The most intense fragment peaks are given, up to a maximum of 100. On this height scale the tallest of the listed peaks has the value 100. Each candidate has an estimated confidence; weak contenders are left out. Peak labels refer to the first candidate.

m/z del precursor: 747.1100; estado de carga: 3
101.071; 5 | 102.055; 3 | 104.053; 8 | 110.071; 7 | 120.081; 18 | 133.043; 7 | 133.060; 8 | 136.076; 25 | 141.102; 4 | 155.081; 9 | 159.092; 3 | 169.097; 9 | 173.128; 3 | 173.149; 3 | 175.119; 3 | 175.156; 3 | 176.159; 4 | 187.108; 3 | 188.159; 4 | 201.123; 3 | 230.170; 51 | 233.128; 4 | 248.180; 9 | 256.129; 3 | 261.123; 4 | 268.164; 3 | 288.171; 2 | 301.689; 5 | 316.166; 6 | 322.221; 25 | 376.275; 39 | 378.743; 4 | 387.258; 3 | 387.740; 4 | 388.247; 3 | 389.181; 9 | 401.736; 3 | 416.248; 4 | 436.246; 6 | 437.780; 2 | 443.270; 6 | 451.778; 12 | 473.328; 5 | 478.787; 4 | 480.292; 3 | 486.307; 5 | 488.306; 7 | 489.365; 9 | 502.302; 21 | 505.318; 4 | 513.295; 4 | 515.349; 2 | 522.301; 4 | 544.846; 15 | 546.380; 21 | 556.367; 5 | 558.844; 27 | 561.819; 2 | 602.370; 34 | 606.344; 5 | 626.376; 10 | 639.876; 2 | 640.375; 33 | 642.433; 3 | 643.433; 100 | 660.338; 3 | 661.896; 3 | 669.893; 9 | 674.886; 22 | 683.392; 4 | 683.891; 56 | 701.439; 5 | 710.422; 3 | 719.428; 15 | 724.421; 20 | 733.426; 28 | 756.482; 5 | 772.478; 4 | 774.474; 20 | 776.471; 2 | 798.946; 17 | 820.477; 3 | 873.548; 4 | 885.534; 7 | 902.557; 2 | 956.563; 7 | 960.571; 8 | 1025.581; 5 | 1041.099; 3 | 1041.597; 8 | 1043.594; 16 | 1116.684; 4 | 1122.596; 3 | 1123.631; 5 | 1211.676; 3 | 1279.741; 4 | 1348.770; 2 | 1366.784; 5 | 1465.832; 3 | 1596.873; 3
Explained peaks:
643.433 → y4
683.891 → b7++
230.170 → tag ion
376.275 → y1
640.375 → b6++
733.426 → b8++
558.844 → b5++
136.076 → immonium Y
322.221 → y4++
674.886 → b7-H2O++
546.380 → y3
502.302 → b4++
724.421 → b8-H2O++
774.474 → y5
798.946 → b9++
451.778 → b3++
489.365 → y2
169.097 → int SV-H2O
155.081 → int PG
960.571 → y7
104.053 → immonium M
443.270 → b3-NH3++
1366.784 → b7
701.439 → int K(tmt)ETL
756.482 → b2-NH3
1123.631 → y8
416.248 → b1
1279.741 → b6
1116.684 → b5
378.743 → b2-NH3++
873.548 → y6
387.740 → y5++
187.108 → int SV
159.092 → immonium W
102.055 → immonium E
387.258 → b2++
1465.832 → b8
1596.873 → b9
268.164 → int PGL
902.557 → b3
1348.770 → b7-H2O
Possible sequences:
1) (tmt)-WK(tmt)ETLYSVMPGLK(tmt) (confidence 99%)
Modified residues: a TMT 6/10/11-plex tag on the N-terminus, a TMT 6/10/11-plex tag on K2 and a TMT 6/10/11-plex tag on K13
Elemental formula: C97[13C]12H174N19[15N]3O25S
Calculated monoisotopic mass: 2238.3055 Da
Error: +1.2 ppm
Bond coverage: 12 of 12
Protein: Inter-alpha-trypsin inhibitor heavy chain H4 (ITIH4, Q3T052)
Organism: Bos taurus
Observed mass: 2238.308 Da
Order not shown by the fragments: none

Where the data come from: The specimen is from Bos taurus. Recorded for this sample: material: serum; time: 12-24 h after calving; mixed groups: retained placenta and physiologic puerperium samples plus pooled internal standard. The proteins had been digested by trypsin. Data acquired on Q Exactive.